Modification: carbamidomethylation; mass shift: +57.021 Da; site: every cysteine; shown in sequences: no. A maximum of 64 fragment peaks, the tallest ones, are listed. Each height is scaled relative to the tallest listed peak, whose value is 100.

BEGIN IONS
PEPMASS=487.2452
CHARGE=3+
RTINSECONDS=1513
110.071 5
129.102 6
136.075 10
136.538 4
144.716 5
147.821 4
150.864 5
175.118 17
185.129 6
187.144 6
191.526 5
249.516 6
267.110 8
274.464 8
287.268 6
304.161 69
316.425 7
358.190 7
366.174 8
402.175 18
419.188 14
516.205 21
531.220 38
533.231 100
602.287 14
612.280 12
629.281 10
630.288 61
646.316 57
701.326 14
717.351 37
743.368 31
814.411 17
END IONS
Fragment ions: 175.12 [y1 +R], 304.16 [y2 +E], 419.19 [y3 +D], 533.23 [y4 +N], 646.32 [y5 +I], 717.35 [y6 +A], 402.18 [b3 +TYH], 531.22 [b4 +E], 630.29 [b5 +V], 743.37 [b6 +I], 814.41 [b7 +A], 516.21 [y4-NH3], 629.28 [y5-NH3], 612.28 [b5-H2O], 185.13 [int IA], 267.11 [int HE], 366.17 [int HEV], 110.07 [imm. H], 136.08 [imm. Y]
Putative peptide: TYHEVIAINDER
How sure: 99%
Chemical formula: C63H98N18O22
Precursor error: +2.4 ppm
Intensity explained: 85%
Cleavages seen: 9 of 11
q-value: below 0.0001
Protein's organism: Staphylococcus aureus
Residues the ladder does not order: T1-H3

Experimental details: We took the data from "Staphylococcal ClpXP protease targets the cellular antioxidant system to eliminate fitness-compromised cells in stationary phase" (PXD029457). The biological source of the sample is Staphylococcus aureus. Proteins were proteolysed with trypsin. Data acquired on Orbitrap Fusion Lumos.